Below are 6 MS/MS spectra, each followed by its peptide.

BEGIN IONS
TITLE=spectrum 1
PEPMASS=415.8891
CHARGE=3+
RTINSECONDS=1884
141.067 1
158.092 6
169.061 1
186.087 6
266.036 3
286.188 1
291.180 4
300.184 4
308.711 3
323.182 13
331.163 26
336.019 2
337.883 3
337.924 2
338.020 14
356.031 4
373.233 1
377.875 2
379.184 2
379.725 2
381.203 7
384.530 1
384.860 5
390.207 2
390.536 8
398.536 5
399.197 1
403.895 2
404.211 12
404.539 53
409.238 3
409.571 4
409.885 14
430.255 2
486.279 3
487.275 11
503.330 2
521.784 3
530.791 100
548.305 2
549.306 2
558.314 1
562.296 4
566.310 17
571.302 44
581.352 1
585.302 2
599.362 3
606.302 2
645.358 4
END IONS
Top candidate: NASNNELVRTK
Match probability: 99%
Other contenders: nothing close
Explained peaks:
158.092 a2
169.061 b2-NH3
186.087 b2
308.711 y5²⁺
373.233 y6²⁺
377.875 y10³⁺
409.885 precursor-H2O³⁺
430.255 y7²⁺
487.275 y8²⁺
503.330 y4
521.784 y9-H2O²⁺
530.791 y9²⁺
566.310 y10²⁺

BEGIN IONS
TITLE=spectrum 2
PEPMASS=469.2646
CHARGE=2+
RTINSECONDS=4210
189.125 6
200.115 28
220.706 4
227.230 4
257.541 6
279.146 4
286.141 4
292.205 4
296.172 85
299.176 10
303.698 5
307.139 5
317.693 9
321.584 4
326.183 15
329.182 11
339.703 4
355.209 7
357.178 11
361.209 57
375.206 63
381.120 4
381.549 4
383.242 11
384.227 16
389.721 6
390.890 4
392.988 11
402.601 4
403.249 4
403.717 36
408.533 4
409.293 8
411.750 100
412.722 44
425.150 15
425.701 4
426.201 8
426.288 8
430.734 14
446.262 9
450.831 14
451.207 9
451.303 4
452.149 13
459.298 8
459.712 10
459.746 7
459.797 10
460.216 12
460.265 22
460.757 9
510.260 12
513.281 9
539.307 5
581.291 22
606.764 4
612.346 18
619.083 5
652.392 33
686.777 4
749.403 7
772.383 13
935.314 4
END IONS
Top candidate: DGIARVHGL
Match probability: 99%
Other contenders: nothing close
Explained peaks:
189.125 y2
286.141 b3
326.183 y3
329.182 a4
357.178 b4
375.206 b7²⁺
383.242 y7²⁺
403.717 b8²⁺
411.750 y8²⁺
460.265 precursor-H2O²⁺
460.757 precursor-NH3²⁺
513.281 b5
612.346 b6
652.392 y6
749.403 b7

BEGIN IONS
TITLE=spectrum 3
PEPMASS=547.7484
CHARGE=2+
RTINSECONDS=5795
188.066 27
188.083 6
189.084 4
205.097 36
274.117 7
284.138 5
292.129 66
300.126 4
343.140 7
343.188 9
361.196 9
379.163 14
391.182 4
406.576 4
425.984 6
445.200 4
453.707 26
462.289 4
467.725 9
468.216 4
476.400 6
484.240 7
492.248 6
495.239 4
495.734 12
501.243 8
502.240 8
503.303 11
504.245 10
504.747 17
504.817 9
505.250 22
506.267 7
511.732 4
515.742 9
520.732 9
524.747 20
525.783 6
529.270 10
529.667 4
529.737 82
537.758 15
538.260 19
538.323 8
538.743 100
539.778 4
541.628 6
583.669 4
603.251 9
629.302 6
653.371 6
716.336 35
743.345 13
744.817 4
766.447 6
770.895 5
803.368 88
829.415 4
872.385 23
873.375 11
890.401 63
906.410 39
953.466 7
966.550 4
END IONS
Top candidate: STYNHLSSW
Match probability: 99%
Other contenders: nothing close
Explained peaks:
189.084 b2
205.097 y1
274.117 y2-H2O
292.129 y2
379.163 y3
445.200 y7-NH3²⁺
453.707 y7²⁺
492.248 y4
538.743 precursor-H2O²⁺
603.251 b5
629.302 y5
716.336 b6
743.345 y6
803.368 b7
872.385 b8-H2O
873.375 b8-NH3
890.401 b8
906.410 y7

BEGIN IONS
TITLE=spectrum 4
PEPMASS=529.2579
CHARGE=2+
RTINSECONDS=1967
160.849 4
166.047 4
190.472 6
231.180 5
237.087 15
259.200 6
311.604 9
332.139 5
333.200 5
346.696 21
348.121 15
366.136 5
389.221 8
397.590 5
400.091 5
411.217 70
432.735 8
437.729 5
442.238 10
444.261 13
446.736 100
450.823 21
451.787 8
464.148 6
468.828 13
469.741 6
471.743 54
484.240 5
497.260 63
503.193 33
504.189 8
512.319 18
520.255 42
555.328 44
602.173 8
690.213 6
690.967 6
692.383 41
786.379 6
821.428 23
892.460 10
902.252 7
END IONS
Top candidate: DRVAIHEAM(+15.99)
Match probability: 99%
Other contenders: nothing close
Explained peaks:
237.087 y2
346.696 b6²⁺
348.121 y3-H2O
366.136 y3
411.217 b7²⁺
437.729 b8-H2O²⁺
442.238 b4
446.736 b8²⁺
471.743 y8²⁺
497.260 precursor-CH4SO²⁺
503.193 y4
520.255 precursor-H2O²⁺
555.328 b5
692.383 b6
786.379 y7
821.428 b7
892.460 b8

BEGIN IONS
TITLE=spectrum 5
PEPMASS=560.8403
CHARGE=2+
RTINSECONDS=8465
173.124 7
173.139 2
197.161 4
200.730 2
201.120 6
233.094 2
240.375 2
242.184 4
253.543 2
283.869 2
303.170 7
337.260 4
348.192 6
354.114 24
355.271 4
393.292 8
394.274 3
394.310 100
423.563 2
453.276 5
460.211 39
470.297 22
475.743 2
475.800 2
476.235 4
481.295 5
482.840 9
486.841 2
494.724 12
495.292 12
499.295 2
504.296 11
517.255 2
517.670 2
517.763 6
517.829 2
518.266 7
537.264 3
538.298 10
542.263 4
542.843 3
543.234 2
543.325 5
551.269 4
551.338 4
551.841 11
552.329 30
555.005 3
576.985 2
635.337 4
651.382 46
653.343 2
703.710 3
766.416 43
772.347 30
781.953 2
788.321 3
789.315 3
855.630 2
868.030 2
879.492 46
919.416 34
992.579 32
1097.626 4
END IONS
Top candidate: KLLDIRSYL
Match probability: 98%
Other contenders: nothing close
Explained peaks:
242.184 b2
337.260 b3-H2O
355.271 b3
453.276 b4-NH3
470.297 b4
495.292 b8²⁺
538.298 y4
552.329 precursor-NH3²⁺
651.382 y5
766.416 y6
879.492 y7
992.579 y8

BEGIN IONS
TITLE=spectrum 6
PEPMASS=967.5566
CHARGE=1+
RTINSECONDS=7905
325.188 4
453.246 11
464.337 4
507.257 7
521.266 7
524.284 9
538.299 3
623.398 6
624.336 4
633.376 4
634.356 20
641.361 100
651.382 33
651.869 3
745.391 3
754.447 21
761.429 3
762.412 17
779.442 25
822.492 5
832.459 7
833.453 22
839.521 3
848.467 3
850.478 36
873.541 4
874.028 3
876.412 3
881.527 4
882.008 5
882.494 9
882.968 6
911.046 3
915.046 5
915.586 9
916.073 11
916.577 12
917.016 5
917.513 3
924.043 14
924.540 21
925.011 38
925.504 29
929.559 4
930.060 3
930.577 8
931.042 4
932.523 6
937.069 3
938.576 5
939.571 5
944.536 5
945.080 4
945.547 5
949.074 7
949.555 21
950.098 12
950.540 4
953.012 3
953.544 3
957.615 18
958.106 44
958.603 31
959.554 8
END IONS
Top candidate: GGVLPNIQAV
Match probability: 95%
Other contenders: nothing close
Explained peaks:
325.188 LPN internal
453.246 PNIQ internal
524.284 PNIQA internal
538.299 b6
624.336 y6-NH3
633.376 b7-H2O
634.356 b7-NH3
641.361 y6
651.382 b7
754.447 y7
761.429 b8-H2O
762.412 b8-NH3
779.442 b8
833.453 b9-NH3
850.478 b9
949.555 precursor-H2O
950.540 precursor-NH3

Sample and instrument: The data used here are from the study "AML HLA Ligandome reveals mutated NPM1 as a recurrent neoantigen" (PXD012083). Sample: Homo sapiens. The analysis was done without digesting the sample with a protease. Fragmentation technique: CID.